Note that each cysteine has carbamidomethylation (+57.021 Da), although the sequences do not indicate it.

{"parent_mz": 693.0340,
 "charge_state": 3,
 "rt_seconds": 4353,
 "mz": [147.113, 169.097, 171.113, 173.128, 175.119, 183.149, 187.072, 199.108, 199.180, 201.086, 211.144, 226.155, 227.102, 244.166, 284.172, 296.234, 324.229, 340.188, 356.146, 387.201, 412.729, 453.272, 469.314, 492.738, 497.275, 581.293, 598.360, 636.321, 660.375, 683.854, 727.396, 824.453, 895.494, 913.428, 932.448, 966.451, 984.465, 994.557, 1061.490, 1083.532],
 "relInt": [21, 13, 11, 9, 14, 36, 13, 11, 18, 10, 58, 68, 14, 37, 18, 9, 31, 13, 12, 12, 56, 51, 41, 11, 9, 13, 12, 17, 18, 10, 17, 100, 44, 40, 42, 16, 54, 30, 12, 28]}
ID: APTVQTEGEAVVAPEEPKPK
Estimated probability: 98%
PTMs: none; Theoretical neutral mass: 2076.0739 Da; Precursor error: +3.0 ppm; Explained intensity: 64%; Bond coverage: 12 of 19; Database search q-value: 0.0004; Source protein: Caveolin-1 (cav-1, Q94051); Position in protein: 22-41; Taxon: Caenorhabditis elegans
Ions assigned: y1 (147.113), b2 (169.097), internal AV (171.113), internal EG (187.072), internal PT (199.108), internal EA (201.086), y2-H2O (226.155), internal PE (227.102), y2 (244.166), internal PEE (356.146), y7++ (412.729), y4 (469.314), b5 (497.275), b6-NH3 (581.293), y5 (598.360), y6 (727.396), y7 (824.453), y8 (895.494), b9 (913.428), b10-H2O (966.451), b10 (984.465), y9 (994.557), b11 (1083.532)

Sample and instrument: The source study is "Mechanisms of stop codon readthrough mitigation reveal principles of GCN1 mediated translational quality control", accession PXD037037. The study's record names Caenorhabditis elegans and Homo sapiens. enzyme=trypsin. Setup: Q Exactive HF, HCD.